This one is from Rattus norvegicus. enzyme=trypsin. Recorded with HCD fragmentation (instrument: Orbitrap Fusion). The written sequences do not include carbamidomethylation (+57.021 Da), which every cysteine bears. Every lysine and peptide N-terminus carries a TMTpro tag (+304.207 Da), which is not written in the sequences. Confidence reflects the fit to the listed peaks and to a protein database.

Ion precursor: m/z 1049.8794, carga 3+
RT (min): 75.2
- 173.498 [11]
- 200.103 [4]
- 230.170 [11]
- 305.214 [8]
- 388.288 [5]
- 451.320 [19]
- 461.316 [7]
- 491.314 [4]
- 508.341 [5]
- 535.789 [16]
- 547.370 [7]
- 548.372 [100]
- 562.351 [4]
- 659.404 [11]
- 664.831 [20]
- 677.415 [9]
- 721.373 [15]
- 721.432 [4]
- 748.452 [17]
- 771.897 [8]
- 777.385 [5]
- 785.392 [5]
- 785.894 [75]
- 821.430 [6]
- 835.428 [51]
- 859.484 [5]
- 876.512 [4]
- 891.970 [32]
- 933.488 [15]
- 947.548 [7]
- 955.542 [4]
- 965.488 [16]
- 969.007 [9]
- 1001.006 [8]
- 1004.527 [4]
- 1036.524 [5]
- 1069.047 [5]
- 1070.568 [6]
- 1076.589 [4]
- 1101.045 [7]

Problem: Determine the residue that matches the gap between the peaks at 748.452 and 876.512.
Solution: The interval measures 128.060 and matches glutamine (Q), residue mass 128.059.

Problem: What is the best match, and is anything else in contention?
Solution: RPYPHDEELEVLM(+15.99)AAEAQAEPK
How sure: secure, 99%

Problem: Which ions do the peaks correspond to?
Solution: 200.103 = AQ internal, 305.214 = whole tag, 451.320 = y1, 461.316 = b1, 535.789 = b6^2+, 548.372 = y2, 659.404 = y3-18, 664.831 = b8^2+, 677.415 = y3, 721.373 = b9^2+, 721.432 = b3, 748.452 = y4, 777.385 = b10-17^2+, 785.894 = b10^2+, 835.428 = b11^2+, 859.484 = y5-17, 876.512 = y5, 891.970 = b12^2+, 947.548 = y6, 955.542 = b5, 965.488 = b13^2+, 1001.006 = b14^2+, 1036.524 = b15^2+, 1070.568 = b6, 1076.589 = y7, 1101.045 = b16^2+

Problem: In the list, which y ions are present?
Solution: y1, y2, y3, y4, y5, y6 and y7.

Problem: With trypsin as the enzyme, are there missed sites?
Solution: No site was missed.